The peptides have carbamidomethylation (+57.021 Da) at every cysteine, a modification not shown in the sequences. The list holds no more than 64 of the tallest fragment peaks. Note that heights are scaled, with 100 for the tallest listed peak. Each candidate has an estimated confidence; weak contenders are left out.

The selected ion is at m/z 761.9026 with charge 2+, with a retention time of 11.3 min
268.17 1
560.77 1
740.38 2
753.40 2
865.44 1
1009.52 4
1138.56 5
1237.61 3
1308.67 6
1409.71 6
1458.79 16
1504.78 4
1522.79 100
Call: LTAVEGSM(ox)KENISK - very likely
Modified residues: oxidation on M8; Share of listed intensity explained: 85%; Backbone bonds with an ion: 6 of 13; From protein: Enhancer of mRNA-decapping protein 4 (Edc4, Q3UJB9); Position in protein: 1079-1092; Species: Mus musculus
Annotated peaks:
268.17 1 b3-H2O
560.77 1 y10-H2O++
740.38 2 unknown
753.40 2 parent-NH3++
865.44 1 y7
1009.52 4 y9
1138.56 5 y10
1237.61 3 y11
1308.67 6 y12
1409.71 6 y13
1458.79 16 unknown
1504.78 4 unknown
1522.79 100 parent

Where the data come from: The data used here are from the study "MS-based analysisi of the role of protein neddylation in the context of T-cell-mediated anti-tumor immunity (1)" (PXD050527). Origin (species): Mus musculus. Experimental condition: extract: SDS-PAGE lane, in-gel tryptic digest. Digest: trypsin. Instrument = timsTOF Pro.